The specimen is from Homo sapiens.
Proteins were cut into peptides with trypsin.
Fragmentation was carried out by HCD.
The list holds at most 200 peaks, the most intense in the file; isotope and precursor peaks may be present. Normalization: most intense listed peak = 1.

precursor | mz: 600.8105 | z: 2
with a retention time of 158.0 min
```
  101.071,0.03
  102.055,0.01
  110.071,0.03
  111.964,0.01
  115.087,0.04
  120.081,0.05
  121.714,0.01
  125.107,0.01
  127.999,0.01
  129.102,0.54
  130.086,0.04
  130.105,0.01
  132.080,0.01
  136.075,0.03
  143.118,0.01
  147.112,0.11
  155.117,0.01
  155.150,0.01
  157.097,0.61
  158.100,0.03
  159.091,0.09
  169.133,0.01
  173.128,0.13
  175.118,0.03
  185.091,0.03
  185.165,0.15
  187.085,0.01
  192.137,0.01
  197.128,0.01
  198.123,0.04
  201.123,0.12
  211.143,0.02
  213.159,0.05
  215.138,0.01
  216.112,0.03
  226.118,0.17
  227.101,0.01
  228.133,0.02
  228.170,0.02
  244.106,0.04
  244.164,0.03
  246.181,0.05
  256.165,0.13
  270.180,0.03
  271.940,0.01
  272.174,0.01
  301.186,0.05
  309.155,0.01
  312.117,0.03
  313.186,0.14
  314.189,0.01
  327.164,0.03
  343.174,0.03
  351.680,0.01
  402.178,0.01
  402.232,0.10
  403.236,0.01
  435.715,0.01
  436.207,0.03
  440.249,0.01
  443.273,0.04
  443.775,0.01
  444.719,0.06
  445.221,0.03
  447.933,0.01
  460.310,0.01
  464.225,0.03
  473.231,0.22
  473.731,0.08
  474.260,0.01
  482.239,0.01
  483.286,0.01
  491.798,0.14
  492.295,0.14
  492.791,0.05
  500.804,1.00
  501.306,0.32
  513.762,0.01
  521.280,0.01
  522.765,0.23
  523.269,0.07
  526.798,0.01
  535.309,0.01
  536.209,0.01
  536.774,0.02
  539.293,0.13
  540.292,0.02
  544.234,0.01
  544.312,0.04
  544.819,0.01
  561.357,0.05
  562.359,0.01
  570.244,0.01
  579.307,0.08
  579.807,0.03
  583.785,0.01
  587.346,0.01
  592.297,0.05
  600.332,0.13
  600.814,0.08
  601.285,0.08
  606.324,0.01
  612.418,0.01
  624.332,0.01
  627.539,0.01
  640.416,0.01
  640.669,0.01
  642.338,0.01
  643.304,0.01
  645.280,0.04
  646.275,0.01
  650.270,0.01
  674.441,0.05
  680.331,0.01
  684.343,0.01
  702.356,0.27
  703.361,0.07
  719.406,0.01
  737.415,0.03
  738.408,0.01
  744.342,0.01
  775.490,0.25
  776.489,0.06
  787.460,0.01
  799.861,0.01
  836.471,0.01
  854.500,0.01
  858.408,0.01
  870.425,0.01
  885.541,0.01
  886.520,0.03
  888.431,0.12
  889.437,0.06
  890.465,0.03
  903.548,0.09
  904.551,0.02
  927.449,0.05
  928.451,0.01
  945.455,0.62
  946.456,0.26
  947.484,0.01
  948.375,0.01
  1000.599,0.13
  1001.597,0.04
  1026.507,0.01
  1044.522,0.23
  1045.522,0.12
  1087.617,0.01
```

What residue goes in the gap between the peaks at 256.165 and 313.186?
Difference 57.021, in line with glycine (G) (residue mass 57.021).

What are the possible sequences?
[Carbamyl]-IVGWYHTGPK (very high)

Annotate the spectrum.
110.071 → Imm-H
129.102 → a1
130.086 → y1-NH3
130.105 → a1+i
136.075 → Imm-Y
147.112 → y1
157.097 → b1
158.100 → b1+i
159.091 → Imm-W
216.112 → internal GW-CO
228.170 → a2
244.106 → internal GW
244.164 → y2
256.165 → b2
301.186 → y3
313.186 → b3
314.189 → b3+i
343.174 → internal VGW
351.680 → y6^2
402.178 → internal YHT
402.232 → y4
403.236 → y4+i
435.715 → y7-H2O^2
436.207 → y7-NH3^2
444.719 → y7^2
445.221 → y7^2+i
464.225 → y8-H2O^2
473.231 → y8^2
473.731 → y8^2+i
513.762 → y9-H2O^2
521.280 → y5-H2O
522.765 → y9^2
523.269 → y9^2+i
539.293 → y5
540.292 → y5+i
592.297 → precursor-NH3^2
600.814 → precursor^2
684.343 → y6-H2O
702.356 → y6
703.361 → y6+i
870.425 → y7-H2O
888.431 → y7
889.437 → y7+i
927.449 → y8-H2O
928.451 → y8-H2O+i
945.455 → y8
946.456 → y8+i
1026.507 → y9-H2O
1044.522 → y9
1045.522 → y9+i

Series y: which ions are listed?
y1, y2, y3, y4, y5, y6, y7, y8 and y9.

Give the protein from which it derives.
26S proteasome non-ATPase regulatory subunit 7 (PSMD7, P51665), residues 91 to 100.

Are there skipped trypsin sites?
The peptide contains none.

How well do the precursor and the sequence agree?
Against the calculated m/z of 600.8116, the error is -1.9 ppm.